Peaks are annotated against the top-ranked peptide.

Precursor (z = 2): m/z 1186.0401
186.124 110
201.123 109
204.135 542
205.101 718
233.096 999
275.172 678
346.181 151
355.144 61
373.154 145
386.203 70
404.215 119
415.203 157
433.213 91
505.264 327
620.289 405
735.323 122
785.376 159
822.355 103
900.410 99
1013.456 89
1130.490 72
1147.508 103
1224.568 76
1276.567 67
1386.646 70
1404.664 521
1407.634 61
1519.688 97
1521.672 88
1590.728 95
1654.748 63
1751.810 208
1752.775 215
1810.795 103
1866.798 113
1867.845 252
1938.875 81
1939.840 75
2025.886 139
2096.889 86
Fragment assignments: 204.14 (y2 +GK); 275.17 (y3 +A); 404.22 (y4 +E); 505.26 (y5 +T); 620.29 (y6 +D); 735.32 (y7 +N[+0.9840]); 822.36 (y8 +S); 1147.51 (y11 +PVE); 1404.66 (y13 +TR); 1519.69 (y14 +D); 1590.73 (y15 +A); 1810.80 (y17 +GY); 1867.85 (y18 +G); 1938.88 (y19 +A); 2025.89 (y20 +S); 1013.46 (y20++); 233.10 (b2 +TM); 346.18 (b3 +I); 433.21 (b4 +S); 1224.57 (b12); 1751.81 (b17); 1866.80 (b18 +D); 2096.89 (b20 +TE); 186.12 (y2-H2O); 386.20 (y4-H2O); 1130.49 (y11-NH3); 1386.65 (y13-H2O); 415.20 (b4-H2O); 205.10 (a2); 201.12 (int IS)
Shortlist:
- TMISAGGYADTRPVESN[+0.9840]DTEAGK | 0.99
Modified residues: deamidation on N17 | Formula: C97H155N27O40S | Calculated mass: 2370.0645 Da | Source protein: OmpA-like domain-containing protein (NITMOv2_2507, A0A0K2GD97) | Position in protein: 468-490 | Protein's organism: Nitrospira moscoviensis | Measured neutral mass: 2370.066 Da

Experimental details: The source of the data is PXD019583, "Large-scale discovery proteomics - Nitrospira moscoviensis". The origin of the sample is Nitrospira moscoviensis. Sample conditions: strain: M-1; genome: NZ_CP011801.1; material: cells; medium: NOB mineral salts medium with nitrite; setting: membrane bioreactor, steady state; extract: membrane protein fraction (DDM solubilised). Protease: trypsin. These spectra were measured on Q Exactive.